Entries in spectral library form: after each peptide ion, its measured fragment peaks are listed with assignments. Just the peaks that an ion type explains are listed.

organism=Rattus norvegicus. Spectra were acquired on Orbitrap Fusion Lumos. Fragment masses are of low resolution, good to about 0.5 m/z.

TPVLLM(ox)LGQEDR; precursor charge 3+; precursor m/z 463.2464
158.04 30 y1-NH3
175.11 97 y1
290.08 33 y2
359.13 39 y6 2+
419.15 59 y3
489.18 28 y8 2+
530.15 28 y4-NH3
547.24 63 y4
604.22 100 y5
717.26 35 y6
Est. probability: 99%

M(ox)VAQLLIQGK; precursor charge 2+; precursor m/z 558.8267
129.08 56 y1-H2O
147.06 35 y1
204.15 17 y2
219.12 100 a2
247.11 31 b2
315.14 35 y3-NH3
318.17 22 b3
332.16 29 y3
445.21 28 y4
671.32 29 y6
870.51 29 y8
Est. probability: 99%

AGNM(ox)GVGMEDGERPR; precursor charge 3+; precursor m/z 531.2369
129.07 42 b2
175.15 18 y1
243.02 14 b3
272.11 16 y2
307.74 64 y5 2+
429.79 18 y7 2+
495.25 16 y8 2+
523.79 100 y9 2+
573.23 21 y10 2+
601.93 69 y11 2+
614.17 19 y5
Est. probability: 99%

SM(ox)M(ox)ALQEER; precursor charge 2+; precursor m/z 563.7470
175.09 51 y1
235.08 57 b2
304.18 45 y2
382.09 23 b3
433.13 31 y3
453.12 16 b4
543.23 14 y4-H2O
561.21 60 y4
674.28 65 y5
675.32 20 y5 isotope
745.37 100 y6
746.33 30 y6 isotope
892.35 49 y7
Est. probability: 99%

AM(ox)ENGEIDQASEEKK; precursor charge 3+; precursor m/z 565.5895
129.03 45 y1-H2O
138.03 100 y2 2+
147.07 19 y1
218.99 17 b2
257.18 11 y2-H2O
258.15 13 y2-NH3
275.19 30 y2
346.12 14 y6 2+
386.24 10 y3-H2O
404.22 18 y3
462.17 10 b4
467.92 21 y8 2+
501.12 14 b5-H2O
515.27 15 y4-H2O or y9-H2O 2+
524.48 12 y9 2+
533.38 47 y4
534.44 11 y4 isotope
620.27 43 y5
631.20 13 b6-NH3
648.23 10 b6
691.32 50 y6
692.31 16 y6 isotope
802.39 26 y7-NH3
819.41 22 y7
934.38 53 y8
935.43 13 y8 isotope
1047.46 21 y9
1048.34 11 y9 isotope
Est. probability: 99%

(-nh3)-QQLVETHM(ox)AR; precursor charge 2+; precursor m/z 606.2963
175.05 29 y1
212.14 18 a2
229.07 12 y2-NH3
240.13 80 b2
246.12 13 y2
325.15 37 a3
353.14 100 b3
354.18 15 b3 isotope
380.69 12 y6 2+
452.19 13 b4
530.23 17 y4
631.26 31 y5
760.30 48 y6
761.31 17 y6 isotope
859.25 17 y7
Est. probability: 99%